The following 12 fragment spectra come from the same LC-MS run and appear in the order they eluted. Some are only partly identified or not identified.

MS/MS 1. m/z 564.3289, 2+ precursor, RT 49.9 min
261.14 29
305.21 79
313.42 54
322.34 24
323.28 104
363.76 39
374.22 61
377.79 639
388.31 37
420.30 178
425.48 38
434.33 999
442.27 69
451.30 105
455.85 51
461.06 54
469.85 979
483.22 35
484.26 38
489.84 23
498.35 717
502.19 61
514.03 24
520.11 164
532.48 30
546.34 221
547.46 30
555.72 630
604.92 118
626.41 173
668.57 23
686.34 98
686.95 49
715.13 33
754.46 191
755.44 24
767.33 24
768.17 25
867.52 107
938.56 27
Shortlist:
  (tmtpro)-HIAQLAGN | 0.99
Theoretical neutral mass: 1126.6419 Da | Specificity: one end was not made by the enzyme | Order not shown by the fragments: I2-A3
Fragment ions:
  261.14 y3
  374.22 y4
  502.19 y5
  686.34 y7
  442.27 b1
  626.41 b3
  754.46 b4
  377.79 b4 2+
  867.52 b5
  434.33 b5 2+
  938.56 b6
  469.85 b6 2+
  498.35 b7 2+
  484.26 y5-H2O
  555.72 p-H2O 2+
  755.44 b4 iso1

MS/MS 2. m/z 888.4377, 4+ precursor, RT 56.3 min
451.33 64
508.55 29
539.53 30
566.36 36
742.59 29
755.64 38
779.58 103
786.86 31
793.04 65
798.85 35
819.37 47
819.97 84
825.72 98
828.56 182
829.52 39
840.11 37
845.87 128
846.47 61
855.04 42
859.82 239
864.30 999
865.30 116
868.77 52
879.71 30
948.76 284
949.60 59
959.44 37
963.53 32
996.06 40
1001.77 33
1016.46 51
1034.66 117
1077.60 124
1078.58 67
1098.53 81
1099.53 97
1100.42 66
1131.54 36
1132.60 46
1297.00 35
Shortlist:
  (tmtpro)-RDS(ph)SEGPPGSEGDGGGQSK(tmtpro)PSGGGGVDK(tmtpro) | 0.40
  (tmtpro)-RDSS(ph)EGPPGSEGDGGGQSK(tmtpro)PSGGGGVDK(tmtpro) | 0.30
  (tmtpro)-RDSSEGPPGS(ph)EGDGGGQSK(tmtpro)PSGGGGVDK(tmtpro) | 0.10
Fragment ions for the leading candidate:
  451.33 y1
  566.36 y2
  1077.60 y9
  539.53 y9 2+
  755.64 y10 2+
  948.76 y15 2+
  1034.66 y17 2+
  1099.53 y18 2+
  845.87 y22 3+
  1297.00 y23 2+
  959.44 b5
  1016.46 b6
  742.59 b11 2+
  828.56 b13 2+
  825.72 b19 3+
  779.58 y5 or b13-H3PO4 2+
  864.30 p-H3PO4 4+
  1078.58 y9 iso1

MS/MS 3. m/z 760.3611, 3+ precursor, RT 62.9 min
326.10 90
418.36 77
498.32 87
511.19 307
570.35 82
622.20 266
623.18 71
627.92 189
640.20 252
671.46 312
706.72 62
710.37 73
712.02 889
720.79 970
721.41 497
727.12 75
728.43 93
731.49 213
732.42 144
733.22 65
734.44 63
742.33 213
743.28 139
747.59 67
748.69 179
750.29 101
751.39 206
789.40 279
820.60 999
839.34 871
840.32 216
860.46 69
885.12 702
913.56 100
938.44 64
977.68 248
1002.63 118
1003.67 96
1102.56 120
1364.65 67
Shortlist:
  (tmtpro)-NEAIQAAHDSVAQEGQC(triox)R | 0.85
Theoretical neutral mass: 2278.0569 Da | Order not shown by the fragments: N1-Q5, A12-Q13, G15-Q16, C17-R18
Fragment ions:
  326.10 y2
  511.19 y4
  640.20 y5
  839.34 y7
  938.44 y8
  710.37 y13 2+
  860.46 b5
  1002.63 b7
  570.35 b8 2+
  627.92 b9 2+
  671.46 b10 2+
  720.79 b11 2+
  820.60 b13 2+
  885.12 b14 2+
  977.68 b16 2+
  622.20 y5-H2O
  750.29 y6-H2O
  712.02 b11-H2O 2+
  747.59 b12-H2O 2+
  913.56 b15 2+ or b6-H2O
  840.32 y7 iso1
  1003.67 b7 iso1

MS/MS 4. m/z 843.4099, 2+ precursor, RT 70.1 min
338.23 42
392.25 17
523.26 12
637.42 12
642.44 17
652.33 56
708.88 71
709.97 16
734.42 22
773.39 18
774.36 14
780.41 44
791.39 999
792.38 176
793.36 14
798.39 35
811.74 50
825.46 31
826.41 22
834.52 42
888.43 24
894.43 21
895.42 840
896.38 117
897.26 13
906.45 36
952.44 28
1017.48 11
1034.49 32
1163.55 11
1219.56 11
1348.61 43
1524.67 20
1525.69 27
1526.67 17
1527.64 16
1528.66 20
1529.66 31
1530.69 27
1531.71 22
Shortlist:
  (tmtpro)-SMEQN(deam)GPGLEYR | 0.99
Theoretical neutral mass: 1684.8051 Da | Order not shown by the fragments: G8-L9, Y11-R12
Fragment ions:
  338.23 y2
  637.42 y5
  734.42 y6
  791.39 y7
  906.45 y8
  1034.49 y9
  392.25 b1
  523.26 b2
  652.33 b3
  780.41 b4
  895.42 b5
  952.44 b6
  1219.56 b9
  1348.61 b10
  773.39 y7-H2O
  888.43 y8-H2O
  1017.48 y9-NH3
  834.52 p-H2O 2+
  792.38 y7 iso1
  896.38 b5 iso1

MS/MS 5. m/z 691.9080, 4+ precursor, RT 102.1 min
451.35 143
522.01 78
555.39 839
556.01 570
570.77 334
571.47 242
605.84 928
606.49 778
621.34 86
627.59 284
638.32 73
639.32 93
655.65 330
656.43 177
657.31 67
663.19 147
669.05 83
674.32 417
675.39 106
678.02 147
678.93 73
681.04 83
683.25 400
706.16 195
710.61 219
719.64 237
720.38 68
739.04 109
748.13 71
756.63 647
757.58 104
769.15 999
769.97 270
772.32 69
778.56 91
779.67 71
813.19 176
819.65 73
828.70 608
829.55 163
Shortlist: unidentified

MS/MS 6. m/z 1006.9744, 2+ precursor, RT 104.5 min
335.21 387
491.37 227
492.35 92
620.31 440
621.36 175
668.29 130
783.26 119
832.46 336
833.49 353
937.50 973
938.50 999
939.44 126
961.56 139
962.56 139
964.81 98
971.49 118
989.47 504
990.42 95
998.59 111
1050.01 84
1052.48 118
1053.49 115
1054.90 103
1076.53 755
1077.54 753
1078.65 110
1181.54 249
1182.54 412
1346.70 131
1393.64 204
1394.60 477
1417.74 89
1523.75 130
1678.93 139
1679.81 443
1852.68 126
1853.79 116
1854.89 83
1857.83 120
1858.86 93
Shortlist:
  (tmtpro)-WEPDEN(deam)GVIAFDC(cam)R | 0.99
Theoretical neutral mass: 2011.9270 Da | Order not shown by the fragments: P3-D4, G7-I9, A10-D12, C13-R14
Fragment ions:
  335.21 y2
  668.29 y5
  937.50 y8
  1052.48 y9
  1181.54 y10
  1393.64 y12
  491.37 b1
  620.31 b2
  832.46 b4
  961.56 b5
  1076.53 b6
  1678.93 b12
  492.35 b1 iso1
  621.36 b2 iso1

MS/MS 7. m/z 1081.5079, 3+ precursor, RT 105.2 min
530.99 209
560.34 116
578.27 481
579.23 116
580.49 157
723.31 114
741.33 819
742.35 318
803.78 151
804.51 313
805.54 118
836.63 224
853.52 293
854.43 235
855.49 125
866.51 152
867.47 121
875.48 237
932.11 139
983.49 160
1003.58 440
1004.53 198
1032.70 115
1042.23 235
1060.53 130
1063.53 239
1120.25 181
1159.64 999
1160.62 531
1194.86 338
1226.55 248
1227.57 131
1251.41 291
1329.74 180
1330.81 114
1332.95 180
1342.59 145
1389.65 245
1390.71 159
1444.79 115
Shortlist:
  (tmtpro)-AALDEAQGVGLDSTGYYDQEIYGGSDSR with an M+1 precursor | 0.80
  (tmtpro)-AALDEAQGVGLDSTGYYDQ(deam)EIYGGSDSR | 0.05
Fragment ions for the leading candidate:
  578.27 y6
  741.33 y7
  854.43 y8
  983.49 y9
  1226.55 y11
  1389.65 y12
  1042.23 y19 2+
  1120.25 y21 2+
  804.51 b5
  875.48 b6
  1003.58 b7
  1060.53 b8
  530.99 b8 2+
  1159.64 b9
  580.49 b9 2+
  1329.74 b11
  1444.79 b12
  1194.86 b20 2+
  1251.41 b21 2+
  723.31 y7-H2O
  836.63 b15-H2O 2+
  560.34 b3 or y6-H2O
  579.23 y6 iso1
  742.35 y7 iso1
  855.49 y8 iso1
  1004.53 b7 iso1
  1160.62 b9 iso1
  1227.57 y11 iso1
  1330.81 b11 iso1
  1390.71 y12 iso1

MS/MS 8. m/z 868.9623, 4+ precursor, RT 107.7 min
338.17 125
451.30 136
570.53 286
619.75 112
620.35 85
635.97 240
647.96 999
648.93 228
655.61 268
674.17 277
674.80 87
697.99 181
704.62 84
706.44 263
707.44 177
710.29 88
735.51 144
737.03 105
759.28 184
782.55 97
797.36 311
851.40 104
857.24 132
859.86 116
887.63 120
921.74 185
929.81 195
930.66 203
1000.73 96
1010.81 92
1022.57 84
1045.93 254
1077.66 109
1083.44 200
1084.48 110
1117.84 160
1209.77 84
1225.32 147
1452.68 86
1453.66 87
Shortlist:
  (tmtpro)-IIENLHDVAYK(tmtpro)N(deam)ALANPLYC(cam)PDYR with an M+1 precursor | 0.75
  (tmtpro)-IIENLHDVAYK(tmtpro)NALAN(deam)PLYC(cam)PDYR with an M+1 precursor | 0.10
Fragment ions for the leading candidate:
  338.17 y2
  710.29 y5
  1083.44 y8
  1452.68 y12
  1000.73 y14 2+
  1117.84 y16 2+
  887.63 b5
  570.53 b7 2+
  619.75 b8 2+
  655.61 b9 2+
  737.03 b10 2+
  1010.81 b12 2+
  674.17 b12 3+
  697.99 b13 3+
  735.51 b14 3+
  759.28 b15 3+
  797.36 b16 3+
  921.74 b19 3+
  1045.93 b13 2+ or b22 3+
  1084.48 y8 iso1

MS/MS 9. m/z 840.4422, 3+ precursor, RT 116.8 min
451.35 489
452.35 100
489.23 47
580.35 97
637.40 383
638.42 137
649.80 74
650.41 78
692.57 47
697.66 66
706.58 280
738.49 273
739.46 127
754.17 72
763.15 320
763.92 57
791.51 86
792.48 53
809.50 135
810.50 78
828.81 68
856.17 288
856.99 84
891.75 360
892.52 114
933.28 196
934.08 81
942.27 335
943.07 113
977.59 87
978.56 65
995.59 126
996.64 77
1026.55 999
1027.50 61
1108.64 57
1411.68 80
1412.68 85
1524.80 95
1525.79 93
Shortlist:
  (tmtpro)-SSTPN(deam)GYDNGIIWATWK(tmtpro) | 0.55
  (tmtpro)-SSTPNGYDN(deam)GIIWATWK(tmtpro) | 0.40
Fragment ions for the leading candidate:
  451.35 y1
  637.40 y2
  738.49 y3
  809.50 y4
  995.59 y5
  1108.64 y6
  580.35 b3
  649.80 b10 2+
  1411.68 b11
  706.58 b11 2+
  1524.80 b12
  763.15 b12 2+
  856.17 b13 2+
  891.75 b14 2+
  942.27 b15 2+
  791.51 y4-H2O
  977.59 y5-H2O
  452.35 y1 iso1
  638.42 y2 iso1
  739.46 y3 iso1
  810.50 y4 iso1
  996.64 y5 iso1
  1412.68 b11 iso1
  1525.79 b12 iso1

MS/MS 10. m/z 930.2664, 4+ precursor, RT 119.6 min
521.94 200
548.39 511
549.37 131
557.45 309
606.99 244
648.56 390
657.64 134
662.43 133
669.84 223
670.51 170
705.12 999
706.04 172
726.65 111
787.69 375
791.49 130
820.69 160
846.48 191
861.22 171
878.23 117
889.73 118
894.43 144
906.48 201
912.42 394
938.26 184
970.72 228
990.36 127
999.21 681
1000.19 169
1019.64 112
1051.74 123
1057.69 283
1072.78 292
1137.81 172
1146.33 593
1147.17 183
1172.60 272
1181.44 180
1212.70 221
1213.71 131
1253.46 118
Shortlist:
  (tmtpro)-GAGLENPVAVTIFFGANDSTLK(tmtpro)DENPK(tmtpro) with an M+1 precursor | 0.99
Theoretical neutral mass: 3716.0243 Da | Order not shown by the fragments: G1-N6, P7-A9, T11-I12, A16-N17, S19-T20, L21-K22, P26-K27
Fragment ions:
  548.39 y2
  662.43 y3
  791.49 y4
  906.48 y5
  726.65 y7 2+
  820.69 y9 2+
  878.23 y10 2+
  970.72 y12 2+
  999.21 y13 2+
  1072.78 y14 2+
  1146.33 y15 2+
  1253.46 y17 2+
  846.48 b6
  557.45 b9 2+
  1212.70 b10
  787.69 b13 2+
  861.22 b14 2+
  889.73 b15 2+
  549.37 y2 iso1
  1213.71 b10 iso1

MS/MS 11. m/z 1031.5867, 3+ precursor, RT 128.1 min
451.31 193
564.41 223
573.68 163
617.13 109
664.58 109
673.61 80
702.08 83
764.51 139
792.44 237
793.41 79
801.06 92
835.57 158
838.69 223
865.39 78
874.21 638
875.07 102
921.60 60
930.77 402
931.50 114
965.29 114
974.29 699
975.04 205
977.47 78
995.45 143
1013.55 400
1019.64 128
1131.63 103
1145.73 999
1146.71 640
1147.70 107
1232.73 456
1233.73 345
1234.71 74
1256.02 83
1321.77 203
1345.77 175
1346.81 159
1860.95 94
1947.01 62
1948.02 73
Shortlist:
  (tmtpro)-VTASEPLETLGSEGALSPGGVASLLK(tmtpro) with an M+1 precursor | 0.90
Theoretical neutral mass: 3090.7309 Da | Order not shown by the fragments: V1-E5, P6-E8, T9-G11, S12-G14, A15-L16, P18-V21, S23-L24
Fragment ions:
  451.31 y1
  564.41 y2
  764.51 y4
  835.57 y5
  1145.73 y9
  573.68 y9 2+
  1232.73 y10
  792.44 b5
  1131.63 b8
  702.08 b11 2+
  838.69 b14 2+
  1947.01 b17
  974.29 b17 2+
  801.06 b13-H2O 2+
  965.29 b17-H2O 2+
  1013.55 b18-H2O 2+
  617.13 y10 2+ or b9 2+
  673.61 y11 2+ or b10 2+
  874.21 y16 2+ or b15 2+
  930.77 y17 2+ or b16 2+
  1345.77 b10 or y11
  793.41 b5 iso1
  1146.71 y9 iso1
  1233.73 y10 iso1
  1948.02 b17 iso1

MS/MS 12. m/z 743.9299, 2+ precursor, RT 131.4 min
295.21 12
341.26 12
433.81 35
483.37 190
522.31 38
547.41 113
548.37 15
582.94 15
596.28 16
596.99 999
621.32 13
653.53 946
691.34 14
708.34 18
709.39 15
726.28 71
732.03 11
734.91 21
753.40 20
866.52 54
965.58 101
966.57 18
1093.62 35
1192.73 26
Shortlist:
  (tmtpro)-ADVYLVQVLY | 0.90
Theoretical neutral mass: 1485.8404 Da | Specificity: one end was not made by the enzyme | Order not shown by the fragments: A1-Y4, Q7-V8, L9-Y10
Fragment ions:
  295.21 y2
  522.31 y4
  753.40 b4
  866.52 b5
  965.58 b6
  1192.73 b8
  547.41 y9-H2O 2+ or b7 2+
  734.91 p-H2O 2+
  966.57 b6 iso1

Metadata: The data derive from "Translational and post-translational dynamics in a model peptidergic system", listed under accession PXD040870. Taxonomy: Rattus norvegicus. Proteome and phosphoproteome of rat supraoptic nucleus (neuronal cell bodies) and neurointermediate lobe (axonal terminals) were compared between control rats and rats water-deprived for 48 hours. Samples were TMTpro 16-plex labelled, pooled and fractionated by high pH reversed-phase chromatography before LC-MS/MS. Experimental condition: strain: Sprague Dawley; material: supraoptic nucleus (neuronal cell bodies); group: treatments mixed within TMT plex: control and 48 h water deprivation; fraction: 12. For digestion, trypsin was used. MS2 spectra: CID, acquired on Orbitrap Fusion Lumos. Fragment masses are of low resolution, good to about 0.5 m/z.